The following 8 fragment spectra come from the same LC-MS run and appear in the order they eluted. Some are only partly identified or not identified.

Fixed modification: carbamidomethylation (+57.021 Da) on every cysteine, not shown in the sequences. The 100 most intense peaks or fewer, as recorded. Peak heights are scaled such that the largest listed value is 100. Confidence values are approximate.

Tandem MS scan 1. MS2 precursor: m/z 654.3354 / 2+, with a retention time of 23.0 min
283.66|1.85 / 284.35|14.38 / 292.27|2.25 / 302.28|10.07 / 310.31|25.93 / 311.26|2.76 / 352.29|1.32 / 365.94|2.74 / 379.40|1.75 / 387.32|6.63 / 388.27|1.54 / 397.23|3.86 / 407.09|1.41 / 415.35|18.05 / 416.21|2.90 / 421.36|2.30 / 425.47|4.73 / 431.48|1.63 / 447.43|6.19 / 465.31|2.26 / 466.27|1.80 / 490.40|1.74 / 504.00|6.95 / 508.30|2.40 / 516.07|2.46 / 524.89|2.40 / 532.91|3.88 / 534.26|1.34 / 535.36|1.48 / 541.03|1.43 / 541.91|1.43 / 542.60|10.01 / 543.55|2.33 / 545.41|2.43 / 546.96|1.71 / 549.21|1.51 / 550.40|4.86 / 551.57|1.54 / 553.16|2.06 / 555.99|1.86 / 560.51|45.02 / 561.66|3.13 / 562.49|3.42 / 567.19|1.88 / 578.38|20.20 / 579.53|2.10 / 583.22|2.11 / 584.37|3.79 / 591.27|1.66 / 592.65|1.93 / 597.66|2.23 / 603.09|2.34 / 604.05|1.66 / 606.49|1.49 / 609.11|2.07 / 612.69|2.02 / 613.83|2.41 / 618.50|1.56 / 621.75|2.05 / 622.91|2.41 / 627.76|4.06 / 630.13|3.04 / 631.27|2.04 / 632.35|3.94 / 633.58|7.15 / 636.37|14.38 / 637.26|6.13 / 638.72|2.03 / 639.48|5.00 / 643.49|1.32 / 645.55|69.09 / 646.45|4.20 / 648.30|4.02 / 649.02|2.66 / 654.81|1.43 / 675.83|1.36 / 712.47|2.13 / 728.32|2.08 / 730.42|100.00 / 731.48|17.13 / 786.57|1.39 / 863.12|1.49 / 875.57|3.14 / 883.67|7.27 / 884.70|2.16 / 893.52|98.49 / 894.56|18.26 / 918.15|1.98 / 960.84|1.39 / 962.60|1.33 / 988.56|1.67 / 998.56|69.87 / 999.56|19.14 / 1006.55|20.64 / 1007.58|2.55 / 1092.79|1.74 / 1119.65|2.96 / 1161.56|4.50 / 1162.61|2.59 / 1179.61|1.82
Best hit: STLIYPAHDYK
Confidence: almost certain
Competing matches: nothing close
Matched peaks: 310.31: y2+ +YK, 562.49: y4+ +HD, 730.42: y6+ +PA, 893.52: y7+ +Y, 1006.55: y8+ +I, 1119.65: y9+ +L, 560.51: y9++, 302.28: b3+ +STL, 415.35: b4+ +I, 578.38: b5+ +Y, 883.67: b8+ +PAH, 998.56: b9+ +D, 1161.56: b10+ +Y, 292.27: y2-H2O+, 545.41: y4-NH3+, 712.47: y6-H2O+, 875.57: y7-H2O+, 284.35: b3-H2O+, 387.32: a4+, 550.40: a5+, 645.55: parent-H2O++, 416.21: b4+ iso1, 579.53: b5+ iso1, 731.48: y6+ iso1, 884.70: b8+ iso1, 894.56: y7+ iso1, 999.56: b9+ iso1, 1007.58: y8+ iso1, 1162.61: b10+ iso1

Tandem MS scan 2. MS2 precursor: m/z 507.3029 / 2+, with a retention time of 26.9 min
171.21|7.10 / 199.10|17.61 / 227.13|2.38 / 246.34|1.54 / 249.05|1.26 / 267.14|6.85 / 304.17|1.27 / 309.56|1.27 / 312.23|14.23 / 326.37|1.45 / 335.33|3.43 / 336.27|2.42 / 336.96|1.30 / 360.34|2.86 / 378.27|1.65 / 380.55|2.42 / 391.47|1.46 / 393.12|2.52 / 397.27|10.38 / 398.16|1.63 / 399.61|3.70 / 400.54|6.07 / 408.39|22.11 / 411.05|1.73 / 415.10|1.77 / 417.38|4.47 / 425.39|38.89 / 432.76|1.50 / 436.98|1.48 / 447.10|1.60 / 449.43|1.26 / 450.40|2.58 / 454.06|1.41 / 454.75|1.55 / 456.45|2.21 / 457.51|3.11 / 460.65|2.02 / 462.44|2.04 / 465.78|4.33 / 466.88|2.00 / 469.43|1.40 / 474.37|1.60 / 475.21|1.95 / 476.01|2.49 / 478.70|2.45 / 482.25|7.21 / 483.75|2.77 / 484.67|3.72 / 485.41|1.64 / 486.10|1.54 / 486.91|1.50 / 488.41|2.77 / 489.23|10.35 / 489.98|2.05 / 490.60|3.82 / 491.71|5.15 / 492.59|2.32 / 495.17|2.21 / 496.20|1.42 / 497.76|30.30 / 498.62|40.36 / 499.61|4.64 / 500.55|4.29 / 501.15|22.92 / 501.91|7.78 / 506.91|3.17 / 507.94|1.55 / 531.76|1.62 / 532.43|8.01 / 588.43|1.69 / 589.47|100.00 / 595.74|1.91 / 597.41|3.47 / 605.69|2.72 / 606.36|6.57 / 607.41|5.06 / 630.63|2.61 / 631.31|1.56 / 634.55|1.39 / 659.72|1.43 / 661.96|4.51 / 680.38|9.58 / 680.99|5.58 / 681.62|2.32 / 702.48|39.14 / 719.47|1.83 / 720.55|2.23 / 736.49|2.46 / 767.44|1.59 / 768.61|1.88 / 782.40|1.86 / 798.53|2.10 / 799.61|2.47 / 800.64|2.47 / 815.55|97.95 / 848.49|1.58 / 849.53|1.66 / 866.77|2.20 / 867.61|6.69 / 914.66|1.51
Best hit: VVILGDGNVK
Confidence: almost certain
Competing matches: nothing close
Matched peaks: 360.34: y3+ +NVK, 417.38: y4+ +G, 532.43: y5+ +D, 589.47: y6+ +G, 702.48: y7+ +L, 815.55: y8+ +I, 199.10: b2+ +VV, 312.23: b3+ +I, 425.39: b4+ +L, 597.41: b6+ +GD, 867.61: b9+ +GNV, 798.53: y8-NH3+, 171.21: a2+, 397.27: a4+, 408.39: y8++ or b4-NH3+, 498.62: parent-H2O++

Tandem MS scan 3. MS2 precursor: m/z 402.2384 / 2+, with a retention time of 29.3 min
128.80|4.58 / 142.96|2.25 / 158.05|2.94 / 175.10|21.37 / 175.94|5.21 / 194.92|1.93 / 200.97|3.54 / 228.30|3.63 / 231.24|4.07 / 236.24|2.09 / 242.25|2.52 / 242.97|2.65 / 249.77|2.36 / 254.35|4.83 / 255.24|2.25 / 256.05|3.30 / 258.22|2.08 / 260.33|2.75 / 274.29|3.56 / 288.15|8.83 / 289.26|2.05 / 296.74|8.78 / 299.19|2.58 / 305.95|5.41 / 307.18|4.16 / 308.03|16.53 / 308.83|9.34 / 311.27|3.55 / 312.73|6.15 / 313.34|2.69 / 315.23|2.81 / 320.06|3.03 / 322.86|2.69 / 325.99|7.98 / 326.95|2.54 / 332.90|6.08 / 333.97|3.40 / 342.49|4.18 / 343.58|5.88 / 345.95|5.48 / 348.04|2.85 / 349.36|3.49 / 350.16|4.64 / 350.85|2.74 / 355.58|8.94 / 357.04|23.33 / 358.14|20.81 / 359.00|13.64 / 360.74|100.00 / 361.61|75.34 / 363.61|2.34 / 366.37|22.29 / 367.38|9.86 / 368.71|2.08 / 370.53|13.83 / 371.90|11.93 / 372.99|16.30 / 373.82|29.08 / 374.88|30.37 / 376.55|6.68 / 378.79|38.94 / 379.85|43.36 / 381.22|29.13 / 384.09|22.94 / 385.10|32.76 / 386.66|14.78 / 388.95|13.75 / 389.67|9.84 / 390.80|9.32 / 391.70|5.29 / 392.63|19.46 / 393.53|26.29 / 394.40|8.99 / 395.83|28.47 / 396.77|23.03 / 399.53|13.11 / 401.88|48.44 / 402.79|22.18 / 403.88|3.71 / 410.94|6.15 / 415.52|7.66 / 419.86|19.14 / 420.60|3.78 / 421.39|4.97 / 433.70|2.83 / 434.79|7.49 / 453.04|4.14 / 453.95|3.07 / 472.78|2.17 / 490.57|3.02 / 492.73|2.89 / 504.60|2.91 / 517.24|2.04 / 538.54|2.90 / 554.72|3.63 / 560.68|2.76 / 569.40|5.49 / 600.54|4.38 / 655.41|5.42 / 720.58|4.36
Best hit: none found

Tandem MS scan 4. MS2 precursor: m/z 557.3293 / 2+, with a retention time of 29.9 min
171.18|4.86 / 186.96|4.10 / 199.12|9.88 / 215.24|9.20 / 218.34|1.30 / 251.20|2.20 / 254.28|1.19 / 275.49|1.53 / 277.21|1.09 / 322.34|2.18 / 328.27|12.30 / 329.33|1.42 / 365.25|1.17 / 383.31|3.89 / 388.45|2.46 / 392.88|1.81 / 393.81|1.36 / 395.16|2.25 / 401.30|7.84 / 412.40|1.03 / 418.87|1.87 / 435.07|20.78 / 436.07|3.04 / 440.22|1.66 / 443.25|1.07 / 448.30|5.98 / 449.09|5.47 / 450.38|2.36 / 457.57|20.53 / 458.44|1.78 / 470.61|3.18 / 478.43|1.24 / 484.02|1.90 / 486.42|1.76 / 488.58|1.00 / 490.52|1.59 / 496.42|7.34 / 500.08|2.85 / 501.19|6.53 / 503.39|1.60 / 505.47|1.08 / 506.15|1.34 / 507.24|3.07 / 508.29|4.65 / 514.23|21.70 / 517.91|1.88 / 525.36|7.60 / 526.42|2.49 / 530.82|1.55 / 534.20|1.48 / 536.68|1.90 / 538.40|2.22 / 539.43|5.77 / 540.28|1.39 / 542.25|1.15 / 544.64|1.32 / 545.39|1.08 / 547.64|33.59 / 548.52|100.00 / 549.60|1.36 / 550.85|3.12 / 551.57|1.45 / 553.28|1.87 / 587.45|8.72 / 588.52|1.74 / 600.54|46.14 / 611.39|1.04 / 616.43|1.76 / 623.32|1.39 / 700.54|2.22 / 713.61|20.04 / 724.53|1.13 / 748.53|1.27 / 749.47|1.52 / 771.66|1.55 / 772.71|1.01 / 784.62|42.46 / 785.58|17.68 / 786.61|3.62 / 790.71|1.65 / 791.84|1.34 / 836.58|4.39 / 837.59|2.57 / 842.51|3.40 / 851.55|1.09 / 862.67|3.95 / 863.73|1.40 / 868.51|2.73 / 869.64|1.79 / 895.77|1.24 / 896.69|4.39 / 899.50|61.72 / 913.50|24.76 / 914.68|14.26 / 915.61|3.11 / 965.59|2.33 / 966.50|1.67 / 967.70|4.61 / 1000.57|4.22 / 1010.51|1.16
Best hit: LTGEIPATLAK
Confidence: almost certain
Competing matches: nothing close
Matched peaks: 600.54: y6+, 713.61: y7+ +I, 842.51: y8+ +E, 899.50: y9+ +G, 450.38: y9++, 1000.57: y10+ +T, 215.24: b2+ +LT, 401.30: b4+ +GE, 514.23: b5+ +I, 896.69: b9+, 967.70: b10+ +A, 383.31: b4-H2O+, 496.42: b5-H2O+, 548.52: parent-H2O++

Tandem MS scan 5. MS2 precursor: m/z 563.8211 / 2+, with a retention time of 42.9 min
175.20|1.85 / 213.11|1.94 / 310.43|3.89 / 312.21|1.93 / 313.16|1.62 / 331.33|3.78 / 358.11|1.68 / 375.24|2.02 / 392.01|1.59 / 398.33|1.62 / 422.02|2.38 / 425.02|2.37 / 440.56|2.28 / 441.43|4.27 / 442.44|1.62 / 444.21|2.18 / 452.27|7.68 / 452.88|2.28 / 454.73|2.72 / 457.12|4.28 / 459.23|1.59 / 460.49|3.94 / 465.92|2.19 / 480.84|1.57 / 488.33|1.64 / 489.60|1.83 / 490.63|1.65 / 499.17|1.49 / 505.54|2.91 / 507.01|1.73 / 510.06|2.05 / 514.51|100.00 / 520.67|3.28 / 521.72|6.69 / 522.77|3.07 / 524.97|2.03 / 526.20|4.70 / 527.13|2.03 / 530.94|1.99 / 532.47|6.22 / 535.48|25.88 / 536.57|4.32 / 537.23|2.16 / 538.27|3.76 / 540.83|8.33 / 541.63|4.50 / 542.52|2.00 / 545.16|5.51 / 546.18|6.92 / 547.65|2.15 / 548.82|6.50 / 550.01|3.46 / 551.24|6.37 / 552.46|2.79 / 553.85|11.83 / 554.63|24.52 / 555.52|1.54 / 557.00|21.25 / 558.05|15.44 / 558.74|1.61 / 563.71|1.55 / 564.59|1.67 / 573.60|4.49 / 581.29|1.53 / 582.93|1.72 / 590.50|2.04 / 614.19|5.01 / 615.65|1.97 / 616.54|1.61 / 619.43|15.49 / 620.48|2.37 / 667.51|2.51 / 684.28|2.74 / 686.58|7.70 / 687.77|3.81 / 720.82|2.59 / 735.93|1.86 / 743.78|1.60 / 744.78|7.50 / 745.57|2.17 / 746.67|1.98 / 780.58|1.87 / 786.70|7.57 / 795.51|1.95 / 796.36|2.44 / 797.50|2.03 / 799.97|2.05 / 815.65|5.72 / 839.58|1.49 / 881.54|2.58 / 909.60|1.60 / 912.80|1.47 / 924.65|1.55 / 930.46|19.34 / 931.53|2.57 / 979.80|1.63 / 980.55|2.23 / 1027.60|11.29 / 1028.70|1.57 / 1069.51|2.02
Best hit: VPDELLELAK
Confidence: almost certain
Competing matches: nothing close
Matched peaks: 331.33: y3+ +LAK, 460.49: y4+ +E, 573.60: y5+ +L, 686.58: y6+ +L, 815.65: y7+ +E, 930.46: y8+ +D, 1027.60: y9+ +P, 514.51: y9++, 441.43: b4+, 667.51: b6+ +LL, 980.55: b9+ +ELA, 687.77: y6+ iso1, 931.53: y8+ iso1, 1028.70: y9+ iso1

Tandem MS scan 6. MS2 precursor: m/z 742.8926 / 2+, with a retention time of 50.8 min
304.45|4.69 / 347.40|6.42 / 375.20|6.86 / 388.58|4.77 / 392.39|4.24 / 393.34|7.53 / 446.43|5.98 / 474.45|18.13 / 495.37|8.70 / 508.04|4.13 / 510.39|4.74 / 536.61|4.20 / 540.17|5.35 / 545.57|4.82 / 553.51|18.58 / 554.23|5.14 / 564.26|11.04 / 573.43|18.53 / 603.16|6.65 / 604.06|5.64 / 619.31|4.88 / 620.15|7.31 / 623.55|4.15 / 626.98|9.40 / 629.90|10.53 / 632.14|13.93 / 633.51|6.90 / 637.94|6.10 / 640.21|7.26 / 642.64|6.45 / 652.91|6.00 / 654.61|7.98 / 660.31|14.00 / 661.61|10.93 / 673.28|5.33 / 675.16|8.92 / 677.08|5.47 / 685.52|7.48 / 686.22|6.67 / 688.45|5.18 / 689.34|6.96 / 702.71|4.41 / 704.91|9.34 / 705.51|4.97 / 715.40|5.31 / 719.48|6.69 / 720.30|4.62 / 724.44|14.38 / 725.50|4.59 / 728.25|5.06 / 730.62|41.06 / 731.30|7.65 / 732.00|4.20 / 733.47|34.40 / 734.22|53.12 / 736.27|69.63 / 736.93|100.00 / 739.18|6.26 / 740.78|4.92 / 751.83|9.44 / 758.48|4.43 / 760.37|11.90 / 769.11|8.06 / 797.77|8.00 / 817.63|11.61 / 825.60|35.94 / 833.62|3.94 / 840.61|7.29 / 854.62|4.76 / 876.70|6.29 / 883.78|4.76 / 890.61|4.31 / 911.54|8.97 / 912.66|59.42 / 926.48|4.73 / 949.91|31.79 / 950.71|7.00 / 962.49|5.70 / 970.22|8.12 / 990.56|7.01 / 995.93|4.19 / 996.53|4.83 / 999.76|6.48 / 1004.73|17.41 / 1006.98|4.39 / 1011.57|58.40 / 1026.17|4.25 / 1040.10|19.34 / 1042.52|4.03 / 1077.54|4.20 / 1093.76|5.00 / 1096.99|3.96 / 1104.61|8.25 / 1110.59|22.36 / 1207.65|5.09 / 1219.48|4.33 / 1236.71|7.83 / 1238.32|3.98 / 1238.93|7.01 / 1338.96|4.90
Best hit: FVGAVVSPFASFEK
Confidence: almost certain
Competing matches: nothing close
Matched peaks: 510.39: y4+, 825.60: y7+ +PFA, 912.66: y8+ +S, 1011.57: y9+ +V, 1110.59: y10+ +V, 375.20: b4+, 474.45: b5+ +V, 573.43: b6+ +V, 660.31: b7+ +S, 564.26: y5-NH3+, 446.43: a5+, 734.22: parent-H2O++

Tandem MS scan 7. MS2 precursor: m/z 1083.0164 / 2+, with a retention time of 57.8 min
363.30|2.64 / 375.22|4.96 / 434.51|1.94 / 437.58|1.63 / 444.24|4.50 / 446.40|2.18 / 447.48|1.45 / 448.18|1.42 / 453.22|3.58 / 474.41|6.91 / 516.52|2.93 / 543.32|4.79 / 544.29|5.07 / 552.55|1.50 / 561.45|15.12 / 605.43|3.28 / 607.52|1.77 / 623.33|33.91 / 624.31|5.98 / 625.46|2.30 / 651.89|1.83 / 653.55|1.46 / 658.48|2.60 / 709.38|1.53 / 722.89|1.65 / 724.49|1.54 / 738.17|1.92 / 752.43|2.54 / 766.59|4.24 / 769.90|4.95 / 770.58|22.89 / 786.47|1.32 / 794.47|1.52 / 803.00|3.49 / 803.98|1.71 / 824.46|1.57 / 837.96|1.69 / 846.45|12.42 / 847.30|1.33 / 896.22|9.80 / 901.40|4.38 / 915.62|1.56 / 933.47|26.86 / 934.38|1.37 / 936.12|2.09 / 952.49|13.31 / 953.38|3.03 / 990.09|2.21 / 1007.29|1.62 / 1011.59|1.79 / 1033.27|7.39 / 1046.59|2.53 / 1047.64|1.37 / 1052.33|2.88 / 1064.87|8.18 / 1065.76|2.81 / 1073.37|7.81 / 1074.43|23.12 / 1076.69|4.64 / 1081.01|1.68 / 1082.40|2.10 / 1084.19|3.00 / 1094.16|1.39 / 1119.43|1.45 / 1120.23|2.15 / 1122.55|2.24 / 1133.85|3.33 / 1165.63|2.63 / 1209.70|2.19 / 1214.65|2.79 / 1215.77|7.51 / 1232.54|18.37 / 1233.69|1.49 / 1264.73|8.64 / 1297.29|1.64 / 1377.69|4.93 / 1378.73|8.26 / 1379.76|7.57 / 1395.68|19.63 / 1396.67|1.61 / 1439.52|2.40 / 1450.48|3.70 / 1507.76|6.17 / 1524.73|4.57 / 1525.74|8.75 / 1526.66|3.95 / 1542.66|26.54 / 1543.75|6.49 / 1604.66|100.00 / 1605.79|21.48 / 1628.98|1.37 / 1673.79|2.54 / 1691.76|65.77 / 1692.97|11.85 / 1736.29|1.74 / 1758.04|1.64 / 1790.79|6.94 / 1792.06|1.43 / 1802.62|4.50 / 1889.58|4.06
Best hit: FNIVSPGADMSIYFPYSEK
Confidence: almost certain
Competing matches: nothing close
Matched peaks: 363.30: y3+ +SEK, 623.33: y5+ +PY, 770.58: y6+ +F, 933.47: y7+ +Y, 1046.59: y8+ +I, 1264.73: y10+ +MS, 1507.76: y13+ +GAD, 1604.66: y14+ +P, 803.00: y14++, 1691.76: y15+ +S, 846.45: y15++, 1790.79: y16+ +V, 896.22: y16++, 952.49: y17++ +I, 375.22: b3+ +FNI, 474.41: b4+ +V, 561.45: b5+ +S, 658.48: b6+ +P, 901.40: b9+ +GAD, 1232.54: b12+ +MSI, 1395.68: b13+ +Y, 1542.66: b14+ +F, 605.43: y5-H2O+, 752.43: y6-H2O+, 1673.79: y15-H2O+, 543.32: b5-H2O+, 544.29: b5-NH3+, 1214.65: b12-H2O+, 1215.77: b12-NH3+, 1377.69: b13-H2O+, 1378.73: b13-NH3+, 1524.73: b14-H2O+, 1525.74: b14-NH3+, 446.40: a4+, 624.31: y5+ iso1, 934.38: y7+ iso1, 1047.64: y8+ iso1, 1233.69: b12+ iso1, 1396.67: b13+ iso1, 1526.66: b14-NH3+ iso1, 1543.75: b14+ iso1, 1605.79: y14+ iso1

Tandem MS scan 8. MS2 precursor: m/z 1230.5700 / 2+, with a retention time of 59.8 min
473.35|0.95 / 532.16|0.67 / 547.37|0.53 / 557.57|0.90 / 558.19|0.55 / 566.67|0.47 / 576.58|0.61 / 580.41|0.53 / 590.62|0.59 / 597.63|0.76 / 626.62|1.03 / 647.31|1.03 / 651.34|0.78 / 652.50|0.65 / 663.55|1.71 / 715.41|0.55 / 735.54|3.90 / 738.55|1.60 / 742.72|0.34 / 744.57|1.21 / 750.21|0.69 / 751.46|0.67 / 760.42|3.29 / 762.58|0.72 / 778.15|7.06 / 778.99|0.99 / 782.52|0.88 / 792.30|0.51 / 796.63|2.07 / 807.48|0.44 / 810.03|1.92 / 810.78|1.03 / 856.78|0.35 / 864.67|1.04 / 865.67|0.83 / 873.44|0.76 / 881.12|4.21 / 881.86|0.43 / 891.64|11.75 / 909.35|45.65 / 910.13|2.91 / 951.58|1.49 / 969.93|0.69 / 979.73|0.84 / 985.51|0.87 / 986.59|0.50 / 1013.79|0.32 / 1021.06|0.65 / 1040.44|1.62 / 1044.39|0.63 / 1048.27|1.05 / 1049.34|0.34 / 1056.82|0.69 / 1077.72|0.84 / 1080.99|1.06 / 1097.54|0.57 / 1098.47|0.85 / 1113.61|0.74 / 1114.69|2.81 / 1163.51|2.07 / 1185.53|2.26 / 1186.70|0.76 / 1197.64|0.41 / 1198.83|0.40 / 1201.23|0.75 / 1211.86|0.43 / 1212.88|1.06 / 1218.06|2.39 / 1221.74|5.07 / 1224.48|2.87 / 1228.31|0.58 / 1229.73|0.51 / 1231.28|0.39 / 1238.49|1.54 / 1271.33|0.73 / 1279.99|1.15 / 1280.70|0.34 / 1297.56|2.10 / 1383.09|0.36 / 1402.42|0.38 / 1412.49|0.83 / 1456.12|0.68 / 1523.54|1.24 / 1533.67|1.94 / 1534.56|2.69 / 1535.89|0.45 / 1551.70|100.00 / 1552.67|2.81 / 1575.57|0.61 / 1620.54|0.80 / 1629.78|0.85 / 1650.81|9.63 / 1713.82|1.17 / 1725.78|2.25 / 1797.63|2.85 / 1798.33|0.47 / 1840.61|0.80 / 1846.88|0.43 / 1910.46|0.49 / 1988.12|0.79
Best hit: GYISELFVPYQDPTDDFYYK
Confidence: highly likely
Competing matches: nothing close
Matched peaks: 735.54: y5+, 1163.51: y9+, 1551.70: y12+ +PYQ, 1650.81: y13+ +V, 1797.63: y14+ +F, 909.35: b8+, 1297.56: b11+ +PYQ, 1725.78: b15+, 1534.56: y12-NH3+, 891.64: b8-H2O+, 1221.74: parent-H2O++, 1552.67: y12+ iso1

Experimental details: Sample conditions: organism: Glycine max (soybean). The protein sample was treated with trypsin for digestion. Measured on LTQ Orbitrap. Low-resolution MS/MS; allow 0.5 m/z on fragment masses.